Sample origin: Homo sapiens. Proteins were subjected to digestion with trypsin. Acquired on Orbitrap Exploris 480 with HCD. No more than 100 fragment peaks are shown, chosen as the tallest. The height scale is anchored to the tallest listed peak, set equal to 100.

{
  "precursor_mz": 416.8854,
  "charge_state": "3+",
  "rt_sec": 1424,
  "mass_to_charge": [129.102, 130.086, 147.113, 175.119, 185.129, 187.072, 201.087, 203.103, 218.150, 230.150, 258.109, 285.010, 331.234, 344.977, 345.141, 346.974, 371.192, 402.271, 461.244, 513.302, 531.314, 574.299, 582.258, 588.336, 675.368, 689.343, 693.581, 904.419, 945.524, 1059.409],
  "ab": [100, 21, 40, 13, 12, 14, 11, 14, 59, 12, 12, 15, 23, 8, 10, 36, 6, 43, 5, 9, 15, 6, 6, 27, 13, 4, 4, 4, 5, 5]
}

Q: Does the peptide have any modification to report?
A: Nope.

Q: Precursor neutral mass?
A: In daltons, 1247.634, from (m/z − 1.00728) × 3.

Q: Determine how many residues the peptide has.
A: Number of residues: 12.

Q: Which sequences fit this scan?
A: TKTENSGEALAK
Confidence: very strong

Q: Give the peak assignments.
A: 129.102 [y1-H2O], 130.086 [y1-NH3], 147.113 [y1], 185.129 [internal AL], 187.072 [internal GE], 201.087 [internal EA], 218.150 [y2], 230.150 [b2], 258.109 [internal GEA], 331.234 [y3], 345.141 [internal TEN], 371.192 [internal GEAL], 402.271 [y4], 513.302 [y5-H2O], 531.314 [y5], 574.299 [y11 2+], 588.336 [y6], 675.368 [y7]

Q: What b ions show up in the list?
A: b2.